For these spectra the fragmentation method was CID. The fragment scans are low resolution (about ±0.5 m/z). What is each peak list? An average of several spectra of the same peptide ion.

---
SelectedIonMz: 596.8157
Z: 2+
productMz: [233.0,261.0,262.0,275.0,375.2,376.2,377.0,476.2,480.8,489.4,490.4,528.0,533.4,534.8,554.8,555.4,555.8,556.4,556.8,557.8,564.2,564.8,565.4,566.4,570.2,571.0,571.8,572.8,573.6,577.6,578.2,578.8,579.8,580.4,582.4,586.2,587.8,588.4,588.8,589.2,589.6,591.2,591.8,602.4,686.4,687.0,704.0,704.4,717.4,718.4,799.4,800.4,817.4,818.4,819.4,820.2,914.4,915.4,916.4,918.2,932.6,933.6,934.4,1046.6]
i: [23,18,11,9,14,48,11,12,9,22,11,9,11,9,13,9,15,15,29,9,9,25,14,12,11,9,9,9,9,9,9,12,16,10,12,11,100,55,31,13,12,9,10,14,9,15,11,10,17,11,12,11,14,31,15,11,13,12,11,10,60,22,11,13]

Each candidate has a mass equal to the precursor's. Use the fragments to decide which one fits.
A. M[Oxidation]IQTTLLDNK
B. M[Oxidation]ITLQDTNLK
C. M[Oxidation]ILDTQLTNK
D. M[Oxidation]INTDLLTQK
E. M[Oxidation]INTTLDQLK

Option: D; peptide: M[Oxidation]INTDLLTQK.

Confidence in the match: 99%
Peak annotations: 261.0 b2, 375.2 b3, 376.2 y3, 476.2 b4, 489.4 y4, 587.8 prec-H2O^2, 591.2 b5, 602.4 y5, 686.4 b6-H2O, 704.4 b6, 717.4 y6, 718.4 y6 iso1, 799.4 b7-H2O, 817.4 b7, 818.4 y7, 819.4 y7 iso1, 932.6 y8, 933.6 y8 iso1, 1046.6 b9